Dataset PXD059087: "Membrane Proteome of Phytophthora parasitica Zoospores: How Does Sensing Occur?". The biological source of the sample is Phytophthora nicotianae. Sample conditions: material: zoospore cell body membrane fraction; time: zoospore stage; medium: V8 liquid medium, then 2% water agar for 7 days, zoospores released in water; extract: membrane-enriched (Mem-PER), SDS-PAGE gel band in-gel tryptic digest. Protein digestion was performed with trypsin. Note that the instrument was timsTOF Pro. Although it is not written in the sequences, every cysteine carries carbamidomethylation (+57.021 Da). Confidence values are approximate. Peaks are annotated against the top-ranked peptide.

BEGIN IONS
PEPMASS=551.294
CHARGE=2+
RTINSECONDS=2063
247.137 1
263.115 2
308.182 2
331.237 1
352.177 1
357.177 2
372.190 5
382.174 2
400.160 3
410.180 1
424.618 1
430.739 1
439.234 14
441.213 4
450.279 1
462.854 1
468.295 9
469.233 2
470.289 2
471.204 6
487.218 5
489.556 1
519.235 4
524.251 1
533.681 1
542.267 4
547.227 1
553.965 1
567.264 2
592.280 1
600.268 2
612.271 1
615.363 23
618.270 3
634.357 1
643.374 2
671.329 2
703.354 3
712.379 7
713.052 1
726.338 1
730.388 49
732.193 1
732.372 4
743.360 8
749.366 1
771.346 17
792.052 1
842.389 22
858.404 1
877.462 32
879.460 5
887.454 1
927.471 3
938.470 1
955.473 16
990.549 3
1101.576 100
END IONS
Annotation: 1101.576 precursor; 730.388 y6; 877.462 y7; 615.363 y5; 842.389 b7; 771.346 b6; 955.473 b8; 439.234 y7++; 468.295 y4; 712.379 y6-H2O; 471.204 int. DFHA; 372.190 b3; 487.218 b4; 927.471 a8; 400.160 int. DFH; 990.549 y8; 308.182 y5++; 469.233 b8-H2O++; 331.237 y3
Best hit: (-17.03)-QIFDFHAIK
Assignment confidence: 99%
Next best: none in contention
Elemental formula: C54H76N12O13 | Calculated mass: 1100.5655 Da | Explained intensity: 80% | Cleavages seen: 8 of 8 | Neutral mass: 1100.573 Da